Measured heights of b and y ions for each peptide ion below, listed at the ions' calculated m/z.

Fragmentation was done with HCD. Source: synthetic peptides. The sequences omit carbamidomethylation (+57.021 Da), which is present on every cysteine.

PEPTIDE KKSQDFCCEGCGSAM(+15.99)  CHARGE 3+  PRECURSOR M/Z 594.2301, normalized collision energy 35
129.102	6	b2++
166.053	100	y1+
237.090	24	y2+
257.197	3	b2+
324.122	2	y3+
367.695	2	b6++
381.144	1	y4+
447.711	3	b7++
472.288	2	b4+
527.726	2	b8++
587.315	4	b5+
592.247	3	b9++
598.196	1	y6+
620.758	3	b10++
700.773	3	b11++
729.284	3	b12++
734.383	3	b6+
772.800	5	b13++
808.319	4	b14++
894.414	2	b7+

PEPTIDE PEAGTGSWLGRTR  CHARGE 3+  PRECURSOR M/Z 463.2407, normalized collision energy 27
227.103	13	b2+
298.140	3	b3+
466.757	4	y8++
517.281	4	y9++
545.791	19	y10++
581.310	100	y11++
645.831	70	y12++

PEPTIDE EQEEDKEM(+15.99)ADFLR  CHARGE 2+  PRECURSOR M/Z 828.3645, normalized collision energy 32
175.119	45	y1+
258.108	42	b2+
288.203	14	y2+
387.151	15	b3+
435.271	100	y3+
513.258	20	y8++
516.194	5	b4+
550.298	25	y4+
570.771	12	y9++
621.336	37	y5+
631.221	6	b5+
635.293	11	y10++
699.814	23	y11++
741.309	3	b12++
759.316	3	b6+
763.843	8	y12++
768.371	29	y6+
888.358	11	b7+
897.413	45	y7+
1025.508	23	y8+
1140.535	26	y9+
1221.458	6	b10+
1269.578	17	y10+
1398.621	17	y11+

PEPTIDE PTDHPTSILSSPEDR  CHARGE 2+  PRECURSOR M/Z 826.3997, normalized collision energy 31
175.119	15	y1+
199.108	3	b2+
290.146	8	y2+
314.135	8	b3+
451.194	35	b4+
516.241	6	y4+
548.246	3	b5+
601.307	4	y11++
603.273	6	y5+
649.294	3	b6+
669.836	11	y12++
690.305	13	y6+
727.350	10	y13++
736.326	3	b7+
777.873	9	y14++
803.389	18	y7+
849.410	4	b8+
916.473	7	y8+
962.494	6	b9+
1003.505	9	y9+
1049.526	2	b10+
1104.553	12	y10+
1136.558	3	b11+
1201.606	100	y11+
1338.665	3	y12+
1362.654	1	b13+